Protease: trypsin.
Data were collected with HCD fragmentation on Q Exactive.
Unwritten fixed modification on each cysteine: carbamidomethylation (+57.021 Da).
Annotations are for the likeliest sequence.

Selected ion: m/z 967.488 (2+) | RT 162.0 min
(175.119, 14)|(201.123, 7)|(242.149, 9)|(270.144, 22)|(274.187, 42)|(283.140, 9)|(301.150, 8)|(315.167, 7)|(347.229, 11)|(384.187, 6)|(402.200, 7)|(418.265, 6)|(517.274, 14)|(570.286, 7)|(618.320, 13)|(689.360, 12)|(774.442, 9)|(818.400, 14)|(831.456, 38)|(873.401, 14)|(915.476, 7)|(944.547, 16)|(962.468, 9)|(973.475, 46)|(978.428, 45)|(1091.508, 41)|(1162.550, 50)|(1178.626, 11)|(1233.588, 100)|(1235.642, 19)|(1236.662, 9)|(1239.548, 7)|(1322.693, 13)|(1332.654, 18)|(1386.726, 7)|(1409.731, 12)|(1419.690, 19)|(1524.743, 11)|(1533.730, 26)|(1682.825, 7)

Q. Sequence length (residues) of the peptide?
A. Its length is 19 residues.

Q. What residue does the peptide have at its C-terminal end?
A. Residue: arginine (R).

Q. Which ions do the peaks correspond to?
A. 175.119 y1 | 274.187 y2 | 517.274 y5 | 618.320 y6 | 689.360 y7 | 818.400 y8 | 978.428 y9 | 1091.508 y10 | 1162.550 y11 | 1233.588 y12 | 1332.654 y13 | 1419.690 y14 | 1533.730 y15 | 201.123 b2 | 270.144 b3-H2O | 242.149 int. VAA | 283.140 int. NSV-H2O | 301.150 int. NSV | 315.167 int. SIN | 402.200 int. SSIN

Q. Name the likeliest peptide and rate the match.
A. ISSINSVAALCEATGADVR [0.99]